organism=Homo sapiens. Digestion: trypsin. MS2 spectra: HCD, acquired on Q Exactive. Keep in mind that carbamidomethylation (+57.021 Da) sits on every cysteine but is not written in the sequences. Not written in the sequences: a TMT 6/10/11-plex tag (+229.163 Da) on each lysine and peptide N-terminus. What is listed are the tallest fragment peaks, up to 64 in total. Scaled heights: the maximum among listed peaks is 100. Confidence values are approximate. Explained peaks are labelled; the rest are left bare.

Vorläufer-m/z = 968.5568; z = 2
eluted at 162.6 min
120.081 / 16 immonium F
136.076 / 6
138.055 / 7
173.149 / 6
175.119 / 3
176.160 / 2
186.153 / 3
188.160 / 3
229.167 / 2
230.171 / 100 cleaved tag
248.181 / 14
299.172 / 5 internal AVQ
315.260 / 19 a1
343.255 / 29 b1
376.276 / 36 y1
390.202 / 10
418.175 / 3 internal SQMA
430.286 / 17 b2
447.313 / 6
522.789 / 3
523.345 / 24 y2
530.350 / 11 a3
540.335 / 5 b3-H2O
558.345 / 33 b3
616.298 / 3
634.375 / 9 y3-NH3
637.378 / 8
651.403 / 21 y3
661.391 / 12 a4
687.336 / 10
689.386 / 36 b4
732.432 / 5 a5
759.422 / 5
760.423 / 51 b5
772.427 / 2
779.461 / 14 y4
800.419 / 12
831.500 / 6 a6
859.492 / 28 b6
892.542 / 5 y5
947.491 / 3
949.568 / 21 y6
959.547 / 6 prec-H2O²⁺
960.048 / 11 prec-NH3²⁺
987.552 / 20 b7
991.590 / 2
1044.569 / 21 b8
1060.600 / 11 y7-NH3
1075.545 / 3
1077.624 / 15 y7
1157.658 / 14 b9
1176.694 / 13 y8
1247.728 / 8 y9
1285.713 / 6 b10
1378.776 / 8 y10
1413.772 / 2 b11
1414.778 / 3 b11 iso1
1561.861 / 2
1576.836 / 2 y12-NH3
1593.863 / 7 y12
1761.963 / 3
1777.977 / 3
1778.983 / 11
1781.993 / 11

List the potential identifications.
LSQMAVQGLQQFK
Estimated confidence: confident, 99%

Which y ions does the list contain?
y1, y2, y3, y4, y5, y6, y7, y8, y9, y10 and y12.

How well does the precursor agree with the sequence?
Theoretical m/z 968.5582; mass error -1.4 ppm.